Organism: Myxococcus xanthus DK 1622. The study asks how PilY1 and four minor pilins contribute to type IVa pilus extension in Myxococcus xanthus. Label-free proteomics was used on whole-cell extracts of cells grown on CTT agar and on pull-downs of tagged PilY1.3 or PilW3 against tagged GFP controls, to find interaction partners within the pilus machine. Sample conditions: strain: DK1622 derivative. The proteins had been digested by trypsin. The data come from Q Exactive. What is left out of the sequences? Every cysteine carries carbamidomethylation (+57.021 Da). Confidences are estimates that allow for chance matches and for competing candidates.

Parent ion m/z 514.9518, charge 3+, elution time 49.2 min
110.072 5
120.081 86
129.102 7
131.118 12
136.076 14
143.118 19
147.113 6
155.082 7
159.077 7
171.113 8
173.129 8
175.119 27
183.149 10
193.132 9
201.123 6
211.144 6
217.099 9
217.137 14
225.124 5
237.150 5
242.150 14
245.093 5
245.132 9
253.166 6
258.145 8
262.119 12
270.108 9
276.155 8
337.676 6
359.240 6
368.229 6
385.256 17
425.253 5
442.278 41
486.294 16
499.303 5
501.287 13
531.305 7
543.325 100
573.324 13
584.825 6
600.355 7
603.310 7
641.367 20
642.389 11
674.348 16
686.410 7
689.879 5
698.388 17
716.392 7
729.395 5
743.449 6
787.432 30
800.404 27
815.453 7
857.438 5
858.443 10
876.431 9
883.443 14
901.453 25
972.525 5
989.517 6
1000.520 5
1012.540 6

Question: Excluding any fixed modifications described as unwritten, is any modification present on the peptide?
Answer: None to report.

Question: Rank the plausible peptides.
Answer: FNLRPGDTVTGPIR, probability 0.99

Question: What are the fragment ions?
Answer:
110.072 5 ?
120.081 86 F immonium
129.102 7 ?
131.118 12 ?
136.076 14 ?
143.118 19 ?
147.113 6 ?
155.082 7 PG internal
159.077 7 TG internal
171.113 8 ?
173.129 8 TV-CO internal
175.119 27 y1
183.149 10 PI-CO internal
193.132 9 y3^2
201.123 6 TV internal
211.144 6 PI internal
217.099 9 ?
217.137 14 ?
225.124 5 ?
237.150 5 ?
242.150 14 ?
245.093 5 b2-NH3
245.132 9 ?
253.166 6 ?
258.145 8 VTG internal
262.119 12 b2
270.108 9 PGD internal
276.155 8 ?
337.676 6 ?
359.240 6 ?
368.229 6 y3-NH3
385.256 17 y3
425.253 5 y4-NH3
442.278 41 y4
486.294 16 ?
499.303 5 ?
501.287 13 ?
531.305 7 b4
543.325 100 y5
573.324 13 ?
584.825 6 y11^2
600.355 7 ?
603.310 7 ?
641.367 20 y12^2
642.389 11 y6
674.348 16 ?
686.410 7 ?
689.879 5 y13-NH3^2
698.388 17 y13^2
716.392 7 ?
729.395 5 ?
743.449 6 ?
787.432 30 ?
800.404 27 b7
815.453 7 ?
857.438 5 ?
858.443 10 ?
876.431 9 ?
883.443 14 b8-H2O
901.453 25 b8
972.525 5 a9
989.517 6 ?
1000.520 5 b9
1012.540 6 y10